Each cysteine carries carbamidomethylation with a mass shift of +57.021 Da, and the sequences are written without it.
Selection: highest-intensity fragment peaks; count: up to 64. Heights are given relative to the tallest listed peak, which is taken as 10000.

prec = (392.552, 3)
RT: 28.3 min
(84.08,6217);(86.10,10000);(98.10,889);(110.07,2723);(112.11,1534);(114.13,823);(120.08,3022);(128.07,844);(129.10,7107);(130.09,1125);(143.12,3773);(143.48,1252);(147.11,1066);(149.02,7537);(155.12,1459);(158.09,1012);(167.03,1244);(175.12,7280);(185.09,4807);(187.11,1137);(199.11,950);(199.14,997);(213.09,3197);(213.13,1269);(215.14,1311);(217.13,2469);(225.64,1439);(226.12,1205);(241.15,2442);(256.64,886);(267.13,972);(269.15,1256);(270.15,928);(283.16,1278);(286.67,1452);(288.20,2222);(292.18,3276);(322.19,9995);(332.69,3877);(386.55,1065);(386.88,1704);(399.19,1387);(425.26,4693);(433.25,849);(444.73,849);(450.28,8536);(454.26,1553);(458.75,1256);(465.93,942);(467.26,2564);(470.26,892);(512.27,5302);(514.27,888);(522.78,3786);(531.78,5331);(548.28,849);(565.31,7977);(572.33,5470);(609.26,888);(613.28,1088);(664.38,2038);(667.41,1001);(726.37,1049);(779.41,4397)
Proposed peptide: (+26)-LEKDVDKFR 0.60
Neutral mass: 1174.634 Da
Explained peaks: {"84.08": "immonium K-NH3", "86.10": "immonium L/I", "112.11": "a_1", "120.08": "immonium F", "158.09": "y_1-NH3", "175.12": "y_1", "217.13": "y_3-NH3++", "225.64": "y_3++", "241.15": "a_2", "256.64": "b_4++", "269.15": "b_2", "283.16": "y_4++", "322.19": "y_2", "332.69": "y_5++", "386.55": "prec-H2O+++", "386.88": "prec-NH3+++", "433.25": "y_3-NH3", "450.28": "y_3", "454.26": "y_7++", "512.27": "b_4", "548.28": "y_4-NH3", "565.31": "y_4", "664.38": "y_5", "726.37": "b_6", "779.41": "y_6"}

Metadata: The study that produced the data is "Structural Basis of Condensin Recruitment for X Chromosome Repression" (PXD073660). The analysed material came from Caenorhabditis elegans. Conditions of this sample: treatment: BS3 cross-linking; dose: 0.5 mM BS3; extract: in-gel trypsin digest of cross-linked bands. The digesting enzyme was trypsin. Spectrometer: Orbitrap Ascend.